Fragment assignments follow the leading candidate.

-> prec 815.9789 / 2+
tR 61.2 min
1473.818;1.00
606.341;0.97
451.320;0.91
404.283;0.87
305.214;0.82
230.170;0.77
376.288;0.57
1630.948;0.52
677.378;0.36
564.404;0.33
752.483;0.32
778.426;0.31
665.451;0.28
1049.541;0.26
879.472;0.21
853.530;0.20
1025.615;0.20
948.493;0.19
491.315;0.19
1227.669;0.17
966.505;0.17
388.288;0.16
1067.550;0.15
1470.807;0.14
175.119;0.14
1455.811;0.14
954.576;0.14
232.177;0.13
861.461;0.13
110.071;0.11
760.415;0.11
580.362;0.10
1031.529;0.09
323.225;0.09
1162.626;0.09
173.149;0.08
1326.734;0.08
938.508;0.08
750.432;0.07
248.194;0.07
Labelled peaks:
305.214,intact tag
376.288,a1
404.283,b1
451.320,y1
491.315,b2
564.404,y2
606.341,b3
665.451,y3
677.378,b4
750.432,a5
752.483,y4
760.415,b5-18
778.426,b5
853.530,y5
861.461,b6-18
879.472,b6
938.508,a7
948.493,b7-18
954.576,y6
966.505,b7
1025.615,y7
1049.541,b8-18
1067.550,b8
1162.626,b9-18
1227.669,y9
1630.948,p
Top candidate: (+304.21)-VSDATTSTLK(+304.21)
Posterior probability: 99%
Other possibilities: nothing close
Chemical formula: C58[13C]14H125N13[15N]4O24 | Precursor mass error: -0.1 ppm | Share of listed intensity explained: 73% | Backbone bonds with an ion: 9 of 9 | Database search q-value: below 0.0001 | Protein: Collagen alpha-1(XII) chain (Col12a1, Q60847) | Protein positions: 822-831 | Species: Mus musculus | Neutral mass: 1629.943 Da | Residues whose order the peaks leave open: none

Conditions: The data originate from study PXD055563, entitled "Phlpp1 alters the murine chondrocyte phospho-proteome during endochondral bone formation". The sample is from Mus musculus. Sample details: material: chondrocytes; extract: total protein (unenriched); fraction: 06. The protein sample was treated with trypsin for digestion. MS used: Orbitrap Fusion Lumos.